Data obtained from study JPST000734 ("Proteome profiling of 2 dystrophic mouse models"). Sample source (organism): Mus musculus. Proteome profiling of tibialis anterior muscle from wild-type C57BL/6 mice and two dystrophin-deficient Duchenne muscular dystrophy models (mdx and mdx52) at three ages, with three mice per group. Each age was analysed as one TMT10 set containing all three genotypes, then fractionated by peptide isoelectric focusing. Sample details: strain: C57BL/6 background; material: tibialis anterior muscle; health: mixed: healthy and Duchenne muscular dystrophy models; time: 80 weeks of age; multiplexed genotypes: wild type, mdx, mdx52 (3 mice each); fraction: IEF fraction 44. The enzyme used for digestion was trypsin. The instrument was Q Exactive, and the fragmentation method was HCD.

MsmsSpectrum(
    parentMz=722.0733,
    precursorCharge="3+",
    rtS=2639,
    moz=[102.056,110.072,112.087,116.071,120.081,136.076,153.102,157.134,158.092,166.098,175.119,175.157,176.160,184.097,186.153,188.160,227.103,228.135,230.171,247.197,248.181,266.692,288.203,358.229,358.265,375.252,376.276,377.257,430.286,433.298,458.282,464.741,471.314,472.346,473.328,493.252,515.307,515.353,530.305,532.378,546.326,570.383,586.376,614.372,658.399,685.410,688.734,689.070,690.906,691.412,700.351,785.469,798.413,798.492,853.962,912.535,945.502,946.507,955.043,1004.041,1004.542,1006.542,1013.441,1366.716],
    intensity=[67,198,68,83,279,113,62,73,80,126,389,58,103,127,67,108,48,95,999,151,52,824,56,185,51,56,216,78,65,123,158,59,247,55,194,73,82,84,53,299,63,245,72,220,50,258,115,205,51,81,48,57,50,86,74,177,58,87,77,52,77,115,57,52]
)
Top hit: (tmt)-K(succ)GVAINFVTEEDK(tmt)R, 90%
Chemical formula: C90[13C]8H160N22[15N]2O30
Calculated mass: 2163.1941 Da
Error: +1.8 ppm
Explained intensity: 53%
Bonds covered: 10 of 13
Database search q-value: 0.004
Observed mass: 2163.198 Da
Order taken from the database: T9-D12
Peak assignments:
- 230.171: tag ion
- 266.692: y2++
- 175.119: y1+
- 532.378: y2+
- 120.081: immonium F
- 685.410: b4+
- 614.372: b3+
- 912.535: b6+
- 458.282: b1+
- 1006.542: y6+
- 228.135: internal-GVA
- 798.492: b5+
- 515.353: y2-NH3+
- 515.307: b2+
- 158.092: y1-NH3+
- 853.962: y13++
- 586.376: a3+
- 112.087: immonium R-NH3
- 102.056: immonium E
- 430.286: a1+
- 530.305: b7++
- 1366.716: y9+